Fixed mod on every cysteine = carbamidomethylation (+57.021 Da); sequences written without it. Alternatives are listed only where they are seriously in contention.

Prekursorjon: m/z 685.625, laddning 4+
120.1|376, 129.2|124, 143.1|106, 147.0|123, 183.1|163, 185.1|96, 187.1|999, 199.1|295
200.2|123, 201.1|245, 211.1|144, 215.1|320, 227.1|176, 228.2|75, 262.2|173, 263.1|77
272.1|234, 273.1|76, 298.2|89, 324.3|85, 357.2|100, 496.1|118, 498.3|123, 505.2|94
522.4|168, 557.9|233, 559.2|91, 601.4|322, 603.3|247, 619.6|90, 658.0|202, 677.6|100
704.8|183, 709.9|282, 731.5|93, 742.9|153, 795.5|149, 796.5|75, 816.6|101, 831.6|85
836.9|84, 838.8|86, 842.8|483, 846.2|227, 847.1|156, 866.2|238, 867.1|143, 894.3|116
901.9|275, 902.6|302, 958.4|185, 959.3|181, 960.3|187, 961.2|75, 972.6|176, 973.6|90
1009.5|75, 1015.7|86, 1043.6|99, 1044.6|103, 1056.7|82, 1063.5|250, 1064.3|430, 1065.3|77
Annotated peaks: 147.0 y1 +K, 603.3 y5, 731.5 y6 +K, 972.6 y9 +GAL, 1043.6 y10 +A, 522.4 y10^2, 557.9 y11^2 +A, 658.0 y13^2 +LS, 742.9 y15^2 +LG, 816.6 y16^2 +F, 866.2 y17^2 +V, 842.8 y25^3, 215.1 b2 +TL, 894.3 b9, 1009.5 b10 +D, 505.2 b10^2, 129.2 y1-H2O, 298.2 b3-H2O, 498.3 b5-H2O, 187.1 a2, 795.5 a8, 601.4 y12^2 or a6, 120.1 Imm-F, 973.6 y9 M+1
Peptide: TLTEALHGADVFLGLSAAGALKPEMVK, almost certain, 99%
PTMs: none | Chemical formula: C123H203N31O37S | Observed mass: 2738.471 Da | Residues the ladder does not order: T1-L2, T3-A9, L13-G14, L15-S16, G19-L21, P23-V26

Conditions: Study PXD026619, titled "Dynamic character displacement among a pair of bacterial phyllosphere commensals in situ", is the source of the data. Species in the dataset: Rhizobium sp. Leaf68 and Sphingomonas sp. Leaf257. Protein cleavage by trypsin. Instrument: Orbitrap Fusion (fragmentation by HCD). The fragment scans are low resolution (about ±0.5 m/z).